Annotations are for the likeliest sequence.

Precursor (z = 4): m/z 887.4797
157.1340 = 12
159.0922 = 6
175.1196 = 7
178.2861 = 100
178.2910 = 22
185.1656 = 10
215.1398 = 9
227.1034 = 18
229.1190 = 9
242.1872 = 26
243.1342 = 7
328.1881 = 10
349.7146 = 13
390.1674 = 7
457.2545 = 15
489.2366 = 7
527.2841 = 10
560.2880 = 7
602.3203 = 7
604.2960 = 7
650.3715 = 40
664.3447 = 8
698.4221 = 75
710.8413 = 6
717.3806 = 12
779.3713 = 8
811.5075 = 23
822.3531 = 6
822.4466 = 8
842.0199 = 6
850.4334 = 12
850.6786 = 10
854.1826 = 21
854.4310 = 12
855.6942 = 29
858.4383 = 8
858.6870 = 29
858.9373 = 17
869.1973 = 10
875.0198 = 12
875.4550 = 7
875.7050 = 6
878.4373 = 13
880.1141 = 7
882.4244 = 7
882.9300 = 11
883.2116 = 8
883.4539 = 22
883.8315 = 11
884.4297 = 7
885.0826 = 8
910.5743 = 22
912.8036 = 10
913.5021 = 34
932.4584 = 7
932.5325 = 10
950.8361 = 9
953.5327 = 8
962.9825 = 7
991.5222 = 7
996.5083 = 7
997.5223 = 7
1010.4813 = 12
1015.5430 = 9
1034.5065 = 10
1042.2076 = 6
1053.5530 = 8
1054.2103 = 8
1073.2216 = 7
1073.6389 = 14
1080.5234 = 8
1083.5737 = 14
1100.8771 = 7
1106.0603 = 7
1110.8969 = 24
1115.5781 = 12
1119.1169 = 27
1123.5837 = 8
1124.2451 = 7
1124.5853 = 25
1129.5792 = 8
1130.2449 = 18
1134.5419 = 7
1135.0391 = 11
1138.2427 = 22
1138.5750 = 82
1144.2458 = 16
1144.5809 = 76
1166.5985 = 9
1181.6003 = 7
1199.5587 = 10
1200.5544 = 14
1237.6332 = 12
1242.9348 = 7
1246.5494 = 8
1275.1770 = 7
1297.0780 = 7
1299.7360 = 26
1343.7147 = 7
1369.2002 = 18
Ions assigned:
  175.12 y1
  698.42 y6
  349.71 y6^2+
  811.51 y7
  910.57 y8
  1073.64 y9
  1299.74 y11
  650.37 y11^2+
  527.28 b5
  1083.57 b10
  1124.59 b21^2+
  1237.63 b23^2+
  1015.54 b19-H2O^2+
  1115.58 b21-H2O^2+
  328.19 int(DVL)
  390.17 int(PEY)
  489.24 int(PEYV)
  602.32 int(PEYVI)
Proposed sequence: EAVNLIQSLDPRPGQSIQTGE[Methyl]PEYVIPDVLVR
Assignment confidence: very low
Other candidates: EAVNLIQSLDPR[Methyl]PGQSIQTGEPEYVIPDVLVR [very low]
The peaks do not settle the modification site.

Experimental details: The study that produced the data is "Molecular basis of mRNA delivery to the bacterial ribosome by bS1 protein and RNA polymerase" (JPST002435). The sample comes from Escherichia coli. Recorded for this sample: fraction: peptide SEC fraction 5. The proteins underwent trypsin digestion. Data were collected with HCD fragmentation on Orbitrap Fusion Lumos.